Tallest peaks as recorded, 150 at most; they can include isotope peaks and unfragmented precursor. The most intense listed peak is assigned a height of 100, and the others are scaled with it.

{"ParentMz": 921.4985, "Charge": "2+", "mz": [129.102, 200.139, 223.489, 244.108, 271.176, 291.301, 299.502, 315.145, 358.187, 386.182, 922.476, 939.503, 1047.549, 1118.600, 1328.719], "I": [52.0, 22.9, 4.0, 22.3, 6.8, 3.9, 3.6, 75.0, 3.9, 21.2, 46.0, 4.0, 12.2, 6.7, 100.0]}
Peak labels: 1047.549 y10+; 1328.719 y13+; 244.108 b2+; 315.145 b3+; 386.182 b4+; 129.102 y1-H2O+; 358.187 a4+; 200.139 internal-AK; 271.176 internal-AAK
Leading candidate: GWAAKPLAPGDVAAFKDK (prob. 90%)
Mods: none; Molecular formula: C86H132N22O23; Calculated monoisotopic mass: 1840.9836 Da; Error: -0.6 ppm; Matched intensity: 82%; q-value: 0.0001; Protein: Probable endonuclease 4 (nfo, A0A060HHG5); Precursor neutral mass: 1840.982 Da; Order taken from the database: G1-W2, P6-A8, P9-K18

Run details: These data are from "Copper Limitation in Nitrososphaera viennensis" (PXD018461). Taxonomy: Nitrososphaera viennensis EN76. The sample: strain: EN76; material: cells; treatment: copper limitation (TETA chelator); time: 13 days; extract: TRIzol protein extract. Digested with trypsin. Recorded on Q Exactive Plus. The software merged each recognised isotope cluster into one peak at charge 1.